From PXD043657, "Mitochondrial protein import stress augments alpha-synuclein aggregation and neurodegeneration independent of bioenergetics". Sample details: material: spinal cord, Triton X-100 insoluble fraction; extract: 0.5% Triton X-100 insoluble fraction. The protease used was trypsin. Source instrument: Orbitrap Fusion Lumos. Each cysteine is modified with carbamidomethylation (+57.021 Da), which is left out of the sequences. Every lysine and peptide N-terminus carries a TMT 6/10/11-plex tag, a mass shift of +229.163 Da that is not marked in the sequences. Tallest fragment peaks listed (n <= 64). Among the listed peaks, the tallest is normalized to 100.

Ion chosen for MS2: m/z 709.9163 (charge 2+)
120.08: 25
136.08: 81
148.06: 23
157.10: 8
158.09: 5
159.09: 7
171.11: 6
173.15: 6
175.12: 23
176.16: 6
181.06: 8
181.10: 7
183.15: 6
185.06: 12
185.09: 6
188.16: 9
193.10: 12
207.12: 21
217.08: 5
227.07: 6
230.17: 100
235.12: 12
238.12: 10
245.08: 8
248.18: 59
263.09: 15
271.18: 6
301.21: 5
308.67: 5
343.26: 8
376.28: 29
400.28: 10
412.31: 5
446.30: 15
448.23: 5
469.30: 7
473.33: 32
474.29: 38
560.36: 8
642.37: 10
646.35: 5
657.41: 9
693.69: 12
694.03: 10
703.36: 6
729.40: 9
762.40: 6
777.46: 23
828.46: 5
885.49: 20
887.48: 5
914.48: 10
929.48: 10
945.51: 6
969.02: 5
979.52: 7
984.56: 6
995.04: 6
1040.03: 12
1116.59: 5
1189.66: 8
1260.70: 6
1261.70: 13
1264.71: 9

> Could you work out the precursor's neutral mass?
Computed: 1417.818 Da. Method: (m/z − 1.00728) × 2.

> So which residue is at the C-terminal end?
Arginine, R.

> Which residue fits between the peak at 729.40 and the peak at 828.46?
Delta = 99.06; match: valine (V) (residue mass 99.07).

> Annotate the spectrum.
175.12	y1 +R
777.46	y7
979.52	y9 +SD
642.37	b4
729.40	b5 +S
828.46	b6 +V
885.49	b7 +G
984.56	b8 +V
158.09	y1-NH3
271.18	y2-NH3
412.31	a2
120.08	immonium F
230.17	cleaved tag

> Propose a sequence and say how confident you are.
PISDSVGVFLR (0.99)